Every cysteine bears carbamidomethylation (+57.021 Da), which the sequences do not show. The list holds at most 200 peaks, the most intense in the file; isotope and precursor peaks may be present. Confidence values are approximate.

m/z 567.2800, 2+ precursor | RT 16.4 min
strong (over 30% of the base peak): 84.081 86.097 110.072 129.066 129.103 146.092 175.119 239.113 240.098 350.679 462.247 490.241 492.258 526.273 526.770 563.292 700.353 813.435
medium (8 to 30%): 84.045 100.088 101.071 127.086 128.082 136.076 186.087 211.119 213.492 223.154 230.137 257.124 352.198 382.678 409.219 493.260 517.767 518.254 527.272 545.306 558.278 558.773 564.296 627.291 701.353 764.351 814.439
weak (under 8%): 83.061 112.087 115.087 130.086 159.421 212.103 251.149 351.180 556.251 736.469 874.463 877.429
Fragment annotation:
84.045 → imm Q-17
86.097 → imm L/I
101.071 → a1
110.072 → imm H
112.087 → imm R-17
136.076 → imm Y
175.119 → y1
239.113 → b2-18
240.098 → b2-17
257.124 → b2
350.679 → y6-64^2
351.180 → y6-64^2 M+1
352.198 → b3-18
382.678 → y6^2
409.219 → y3
490.241 → b4-17
492.258 → y4-64
493.260 → y4-64 M+1
556.251 → y4
558.278 → p-18^2
563.292 → y5-64
564.296 → y5-64 M+1
627.291 → y5
700.353 → y6-64
701.353 → y6-64 M+1
764.351 → y6
813.435 → y7-64
814.439 → y7-64 M+1
877.429 → y7
Best hit: QQLHAM[Oxidation]YAR (confidence 99%)
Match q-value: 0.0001
Source protein: Pyruvate kinase (DPMN_181123, A0A9D4I507)
Organism: Dreissena polymorpha
Precursor neutral mass: 1132.545 Da

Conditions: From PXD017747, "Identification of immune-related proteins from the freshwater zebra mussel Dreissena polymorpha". The specimen is from Dreissena polymorpha. For digestion, trypsin was used. MS/MS acquired on Q Exactive HF.